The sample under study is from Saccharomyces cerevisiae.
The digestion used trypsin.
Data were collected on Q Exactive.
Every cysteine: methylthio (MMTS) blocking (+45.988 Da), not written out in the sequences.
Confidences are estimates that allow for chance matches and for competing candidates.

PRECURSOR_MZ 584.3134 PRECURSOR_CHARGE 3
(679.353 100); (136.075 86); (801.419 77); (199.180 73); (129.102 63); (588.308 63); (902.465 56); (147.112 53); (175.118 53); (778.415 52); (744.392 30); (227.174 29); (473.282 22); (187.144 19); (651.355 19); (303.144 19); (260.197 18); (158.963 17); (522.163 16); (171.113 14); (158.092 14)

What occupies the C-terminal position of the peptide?
Residue: arginine (R).

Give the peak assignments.
679.35 [b5]; 136.08 [immonium Y]; 801.42 [y8]; 588.31 [y5]; 902.47 [y9]; 175.12 [y1]; 778.42 [b6]; 744.39 [y7]; 473.28 [y4]; 651.36 [a5]; 303.14 [b2-NH3]; 171.11 [internal VA]; 158.09 [y1-NH3]

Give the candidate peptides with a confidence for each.
YRPYVVATGGVDNAIR
Reliability: 0.99

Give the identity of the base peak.
m/z: 679.353 | Ion: b5 | Description: the first 5 residues (YRPYV), charge 1+

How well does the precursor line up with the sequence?
Calculated m/z: 584.3127; error: +1.2 ppm.

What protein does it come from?
Peroxisomal targeting signal 2 receptor (PEX7, P39108), residues 231 to 246.